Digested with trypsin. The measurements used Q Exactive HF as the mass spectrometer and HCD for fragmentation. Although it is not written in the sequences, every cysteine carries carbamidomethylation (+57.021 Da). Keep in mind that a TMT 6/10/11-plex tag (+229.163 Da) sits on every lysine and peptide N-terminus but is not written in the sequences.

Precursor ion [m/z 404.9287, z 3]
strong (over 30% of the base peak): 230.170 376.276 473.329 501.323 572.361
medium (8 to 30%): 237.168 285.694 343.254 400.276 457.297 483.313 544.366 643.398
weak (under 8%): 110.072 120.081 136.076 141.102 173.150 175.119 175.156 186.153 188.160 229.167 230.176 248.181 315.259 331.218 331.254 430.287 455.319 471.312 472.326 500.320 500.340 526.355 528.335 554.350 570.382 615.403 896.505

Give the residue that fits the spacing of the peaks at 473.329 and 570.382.
Between the peaks lies a gap of 97.053, matching proline (P), for which the residue mass is 97.053.

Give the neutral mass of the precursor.
Take the m/z, subtract 1.00728, multiply what remains by 3, and you get 1211.764 Da.

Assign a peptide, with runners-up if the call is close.
* LGTAAPPK, confident

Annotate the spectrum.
[(230.17, "intact tag"), (237.17, "y2++"), (285.69, "y3++"), (315.26, "a1"), (343.25, "b1"), (376.28, "y1"), (400.28, "b2"), (455.32, "y2-H2O"), (473.33, "y2"), (483.31, "b3-H2O"), (501.32, "b3"), (544.37, "a4"), (554.35, "b4-H2O"), (570.38, "y3"), (572.36, "b4"), (615.40, "a5"), (643.40, "b5")]

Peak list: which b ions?
b1, b2, b3, b4 and b5.

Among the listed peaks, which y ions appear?
y1, y2 and y3.

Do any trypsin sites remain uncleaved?
None.

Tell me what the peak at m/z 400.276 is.
The annotation at m/z 400.276 is b2, which stands for the first 2 residues (LG), charge 1+.